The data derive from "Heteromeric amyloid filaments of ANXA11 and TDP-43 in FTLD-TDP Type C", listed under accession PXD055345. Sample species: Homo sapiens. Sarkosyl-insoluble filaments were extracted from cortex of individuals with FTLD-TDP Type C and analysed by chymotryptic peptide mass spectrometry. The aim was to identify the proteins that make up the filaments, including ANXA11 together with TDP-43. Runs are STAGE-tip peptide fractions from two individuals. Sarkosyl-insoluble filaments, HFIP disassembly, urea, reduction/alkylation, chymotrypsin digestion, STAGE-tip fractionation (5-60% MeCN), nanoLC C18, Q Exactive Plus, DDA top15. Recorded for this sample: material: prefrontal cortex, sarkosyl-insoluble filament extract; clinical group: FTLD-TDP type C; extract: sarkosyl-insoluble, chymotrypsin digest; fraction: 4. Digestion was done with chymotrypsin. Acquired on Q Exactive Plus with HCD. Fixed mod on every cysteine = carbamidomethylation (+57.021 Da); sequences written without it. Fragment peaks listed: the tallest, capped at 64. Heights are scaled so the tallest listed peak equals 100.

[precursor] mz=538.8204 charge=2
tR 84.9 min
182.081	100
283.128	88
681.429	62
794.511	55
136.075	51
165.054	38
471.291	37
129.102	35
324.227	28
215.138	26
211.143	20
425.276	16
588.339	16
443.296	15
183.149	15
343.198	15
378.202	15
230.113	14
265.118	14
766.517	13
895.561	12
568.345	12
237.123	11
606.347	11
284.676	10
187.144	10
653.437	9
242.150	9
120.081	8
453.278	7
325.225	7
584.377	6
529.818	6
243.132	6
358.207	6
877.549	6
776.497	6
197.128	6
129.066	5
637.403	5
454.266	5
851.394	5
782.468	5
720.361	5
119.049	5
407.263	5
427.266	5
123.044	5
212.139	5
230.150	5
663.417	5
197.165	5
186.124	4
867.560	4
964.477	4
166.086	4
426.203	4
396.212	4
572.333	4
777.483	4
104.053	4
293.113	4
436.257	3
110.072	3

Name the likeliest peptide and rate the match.
KTQIPILTY (very strong)

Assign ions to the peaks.
182.081  y1
283.128  y2
396.212  y3
606.347  y5
230.150  b2
358.207  b3
471.291  b4
568.345  b5
284.676  b5^2+
681.429  b6
794.511  b7
895.561  b8
265.118  y2-18
378.202  y3-18
588.339  y5-18
212.139  b2-18
453.278  b4-18
454.266  b4-17
663.417  b6-18
776.497  b7-18
777.483  b7-17
877.549  b8-18
443.296  a4
653.437  a6
766.517  a7
867.560  a8
529.818  precursor-18^2+
183.149  internal IP-28
187.144  internal LT-28
197.128  internal LT-18
211.143  internal IP
215.138  internal LT
230.113  internal TQ
242.150  internal QI
324.227  internal IPI
343.198  internal TQI
425.276  internal PILT
136.075  imm. Y

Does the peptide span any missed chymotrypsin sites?
Yes: after L7 (1 in all).

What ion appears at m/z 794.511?
The signal at m/z 794.511 corresponds to b7, namely the first 7 residues (KTQIPIL), charge 1+.

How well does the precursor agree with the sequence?
The theoretical m/z is 538.8211, which gives an error of -1.4 ppm.